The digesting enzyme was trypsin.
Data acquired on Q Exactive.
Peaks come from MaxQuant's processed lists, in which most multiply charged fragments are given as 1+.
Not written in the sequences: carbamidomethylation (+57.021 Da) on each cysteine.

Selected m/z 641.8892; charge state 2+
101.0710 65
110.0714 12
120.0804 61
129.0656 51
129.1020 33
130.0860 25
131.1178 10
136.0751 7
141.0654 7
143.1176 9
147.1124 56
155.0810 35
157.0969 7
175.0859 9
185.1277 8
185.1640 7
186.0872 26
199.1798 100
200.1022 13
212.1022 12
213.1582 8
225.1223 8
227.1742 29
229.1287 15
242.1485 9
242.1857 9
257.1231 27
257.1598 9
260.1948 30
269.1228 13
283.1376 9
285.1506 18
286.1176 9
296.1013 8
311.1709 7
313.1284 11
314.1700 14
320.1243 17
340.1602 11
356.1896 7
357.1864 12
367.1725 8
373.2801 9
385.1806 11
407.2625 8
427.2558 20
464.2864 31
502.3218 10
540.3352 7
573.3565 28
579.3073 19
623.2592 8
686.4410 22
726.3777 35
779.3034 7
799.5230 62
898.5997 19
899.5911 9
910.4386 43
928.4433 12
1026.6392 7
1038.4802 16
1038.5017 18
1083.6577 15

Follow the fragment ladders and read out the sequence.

With a charge of 2+, the precursor at m/z 641.8892 amounts to 1281.764 Da as a neutral molecule.

y fragments, read from the C-terminus, starting with one water and one proton (19.018):
y1 147.1124: +128.0946 = K
y2 260.1948: +113.0824 = L/I
y3 373.2801: +113.0853 = L/I
y4 502.3218: +129.0417 = E
y5 573.3565: +71.0347 = A
y6 686.4410: +113.0845 = L/I
y7 799.5230: +113.0820 = L/I
y8 898.5997: +99.0767 = V
y? 1026.6392: +128.0395 = tentatively Q, or A + G, order unknown
y? 1083.6577: +57.0185 = G
Difference between MH+ and the last y ion: 199.11 = tentatively A + K, or A + Q, order unknown

b ladder, read from the N-terminal end, beginning with a proton (1.007):
b? 129.0656: +128.0583 = tentatively Q, or A + G, order unknown
b? 200.1022: +71.0366 = A
b? 257.1231: +57.0209 = G
b? 385.1806: +128.0575 = tentatively Q, or A + G, order unknown

Reading, N- to C-terminus: [gap 128.0583]AG[gap 128.0575]VLLAELLK (unresolved stretches are given as masses). I and L are not distinguished.

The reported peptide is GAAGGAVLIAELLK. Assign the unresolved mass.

128.0583: GA, 128.059 by calculation
128.0575: GA, 128.059 by calculation
The peptide's calculated mass is 1281.766 Da.

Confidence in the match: 99%
Assigned peaks:
- a2, 101.07
- y7, 799.52
- y1, 147.11
- b2, 129.07
- y1-H2O, 129.10
- y2, 260.19
- y5, 573.36
- b4, 257.12
- internal AGG, 186.09
- y1-NH3, 130.09
- y6, 686.44
- internal LIAE, 427.26
- y8, 898.60
- a4, 229.13
- y11, 1083.66
- internal IAE, 314.17
- b3, 200.10
- a6, 357.19
- b6, 385.18
- y4, 502.32
- y3, 373.28
- y2-H2O, 242.19
- b6-H2O, 367.17
- y10, 1026.64